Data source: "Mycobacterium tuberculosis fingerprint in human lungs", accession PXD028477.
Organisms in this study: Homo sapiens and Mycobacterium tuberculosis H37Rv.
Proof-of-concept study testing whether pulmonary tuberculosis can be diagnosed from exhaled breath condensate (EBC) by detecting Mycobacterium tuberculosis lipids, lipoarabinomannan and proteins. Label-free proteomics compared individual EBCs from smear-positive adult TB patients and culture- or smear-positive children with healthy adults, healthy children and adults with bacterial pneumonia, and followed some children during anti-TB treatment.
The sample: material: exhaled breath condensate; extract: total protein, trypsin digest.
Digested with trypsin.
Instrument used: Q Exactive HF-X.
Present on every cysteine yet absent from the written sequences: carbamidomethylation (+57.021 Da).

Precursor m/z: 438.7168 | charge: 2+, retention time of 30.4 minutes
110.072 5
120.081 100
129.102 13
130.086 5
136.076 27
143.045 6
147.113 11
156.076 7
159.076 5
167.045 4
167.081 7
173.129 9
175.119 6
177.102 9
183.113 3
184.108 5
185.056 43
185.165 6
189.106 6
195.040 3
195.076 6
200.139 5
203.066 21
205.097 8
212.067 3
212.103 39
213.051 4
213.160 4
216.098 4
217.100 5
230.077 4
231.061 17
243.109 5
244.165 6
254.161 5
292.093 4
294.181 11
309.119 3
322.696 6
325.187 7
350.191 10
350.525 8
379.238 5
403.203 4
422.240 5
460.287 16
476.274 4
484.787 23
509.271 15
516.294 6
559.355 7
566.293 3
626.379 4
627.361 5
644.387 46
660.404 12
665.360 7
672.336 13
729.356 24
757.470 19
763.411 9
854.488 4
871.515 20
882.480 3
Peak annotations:
120.081,imm F
129.102,y1-H2O
130.086,y1-NH3
136.076,imm Y
147.113,y1
177.102,a2
205.097,b2
216.098,int(SGA)
294.181,y2
422.240,y4
509.271,y5
672.336,y6
729.356,y7
Leading candidate: FGYSGAFK, probability 99%
Mods: none
Formula: C43H57N9O11
Theoretical neutral mass: 875.4178 Da
Bond coverage: 6 of 7
Neutral mass: 875.419 Da
Order not fixed by the main ion series: G5-A6